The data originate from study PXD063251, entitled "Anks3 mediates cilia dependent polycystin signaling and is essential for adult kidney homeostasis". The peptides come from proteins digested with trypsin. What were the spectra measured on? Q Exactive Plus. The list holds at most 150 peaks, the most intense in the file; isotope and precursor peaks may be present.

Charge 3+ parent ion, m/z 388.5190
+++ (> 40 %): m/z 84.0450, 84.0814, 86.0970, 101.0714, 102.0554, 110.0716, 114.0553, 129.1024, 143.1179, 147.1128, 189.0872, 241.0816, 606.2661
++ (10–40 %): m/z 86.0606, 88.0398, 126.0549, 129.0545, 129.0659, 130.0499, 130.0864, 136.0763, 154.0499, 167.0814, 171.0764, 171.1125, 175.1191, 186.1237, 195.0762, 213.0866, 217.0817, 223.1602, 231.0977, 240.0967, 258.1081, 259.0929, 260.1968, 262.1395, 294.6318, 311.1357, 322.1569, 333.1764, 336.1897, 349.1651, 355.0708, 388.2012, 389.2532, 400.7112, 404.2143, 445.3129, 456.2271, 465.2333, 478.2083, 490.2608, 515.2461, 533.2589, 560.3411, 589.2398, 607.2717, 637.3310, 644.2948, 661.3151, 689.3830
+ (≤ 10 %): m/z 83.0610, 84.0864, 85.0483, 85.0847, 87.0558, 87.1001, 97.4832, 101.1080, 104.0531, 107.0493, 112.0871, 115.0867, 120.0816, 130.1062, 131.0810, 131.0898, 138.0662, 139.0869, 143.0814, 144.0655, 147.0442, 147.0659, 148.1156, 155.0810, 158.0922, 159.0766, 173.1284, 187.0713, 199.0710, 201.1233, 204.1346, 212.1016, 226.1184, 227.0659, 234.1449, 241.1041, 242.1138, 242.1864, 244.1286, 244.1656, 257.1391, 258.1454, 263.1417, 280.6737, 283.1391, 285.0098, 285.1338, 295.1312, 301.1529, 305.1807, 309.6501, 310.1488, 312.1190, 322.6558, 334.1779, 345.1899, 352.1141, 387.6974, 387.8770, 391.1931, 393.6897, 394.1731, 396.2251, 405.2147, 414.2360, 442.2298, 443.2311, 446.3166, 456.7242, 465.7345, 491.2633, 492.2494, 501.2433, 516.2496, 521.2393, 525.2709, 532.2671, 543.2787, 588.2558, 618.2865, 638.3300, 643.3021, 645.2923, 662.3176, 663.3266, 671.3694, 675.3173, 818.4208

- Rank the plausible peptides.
  SEEEEDGKLK
Conf.: 0.99

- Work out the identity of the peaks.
  imm E-H2O at 84.0450 | imm K-NH3 at 84.0814 | imm E-H2O iso1 at 85.0483 | imm K-NH3 iso1 at 85.0847 | imm L/I at 86.0970 | imm L/I iso1 at 87.1001 | imm D at 88.0398 | imm K at 101.1080 | imm E at 102.0554 | y1-H2O at 129.1024 | y1-NH3 at 130.0864 | y1-H2O iso1 at 130.1062 | y1-NH3 iso1 at 131.0898 | y1 at 147.1128 | y1 iso1 at 148.1156 | a2 at 189.0872 | b2-H2O at 199.0710 | b2 at 217.0817 | y4^2+ at 223.1602 | y2-H2O at 242.1864 | y2 at 260.1968 | y5^2+ at 280.6737 | int. DGK at 301.1529 | y6-H2O^2+ at 336.1897 | y7-H2O^2+ at 400.7112 | int. DGKL at 414.2360 | y4 at 445.3129 | y4 iso1 at 446.3166 | y8-H2O^2+ at 465.2333 | y8-H2O^2+ iso1 at 465.7345 | y5 at 560.3411 | y6-H2O at 671.3694 | y6 at 689.3830 | y7 at 818.4208

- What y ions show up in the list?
  y1, y2, y4, y5, y6 and y7.

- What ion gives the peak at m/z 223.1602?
  For m/z 223.1602, the assignment is y4^2+: the last 4 residues (GKLK), charge 2+.

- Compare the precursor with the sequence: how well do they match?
  Theoretical m/z 388.5191; mass error -0.2 ppm.